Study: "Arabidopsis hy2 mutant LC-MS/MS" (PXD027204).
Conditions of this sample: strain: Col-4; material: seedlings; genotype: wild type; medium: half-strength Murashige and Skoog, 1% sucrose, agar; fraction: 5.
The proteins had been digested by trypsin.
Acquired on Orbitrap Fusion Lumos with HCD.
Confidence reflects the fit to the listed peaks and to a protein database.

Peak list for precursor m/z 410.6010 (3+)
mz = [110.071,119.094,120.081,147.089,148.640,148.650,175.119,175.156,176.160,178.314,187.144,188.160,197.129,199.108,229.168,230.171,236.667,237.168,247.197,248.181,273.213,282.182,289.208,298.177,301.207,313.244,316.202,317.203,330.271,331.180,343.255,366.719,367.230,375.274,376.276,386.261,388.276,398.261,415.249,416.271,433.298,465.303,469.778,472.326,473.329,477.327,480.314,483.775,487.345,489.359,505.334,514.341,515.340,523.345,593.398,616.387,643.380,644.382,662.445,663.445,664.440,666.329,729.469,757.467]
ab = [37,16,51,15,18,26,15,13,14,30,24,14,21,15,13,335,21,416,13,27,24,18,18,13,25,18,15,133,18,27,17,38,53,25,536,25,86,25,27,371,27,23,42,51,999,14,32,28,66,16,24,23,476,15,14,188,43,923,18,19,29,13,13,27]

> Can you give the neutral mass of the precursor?
1228.781 Da, calculated as (m/z − 1.00728) × 3.

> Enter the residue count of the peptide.
A total of 7 residues.

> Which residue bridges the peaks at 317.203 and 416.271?
The spacing of 99.068 matches valine (V), whose residue mass is 99.068.

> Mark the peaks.
- y1 +K[TMT6plex], 376.28
- y2 +P, 473.33
- y2++, 237.17
- b1 +[TMT6plex]-S, 317.20
- b2 +V, 416.27
- b3 +V, 515.34
- b4 +E, 644.38
- b5 +I, 757.47
- b2-H2O, 398.26
- a1, 289.21
- a2, 388.28
- a3, 487.35
- a4, 616.39
- a5, 729.47
- whole tag, 230.17

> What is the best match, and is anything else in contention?
- [TMT6plex]-SVVEIPK[TMT6plex] [probable]

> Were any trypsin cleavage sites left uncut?
None present.

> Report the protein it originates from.
tryptophan synthase (AXX17_At5g35860, A0A178UFQ0), residues 63 to 69; the same sequence is also encoded elsewhere (other genes: 4).

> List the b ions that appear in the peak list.
b1, b2, b3, b4 and b5.

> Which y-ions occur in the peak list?
y1 and y2.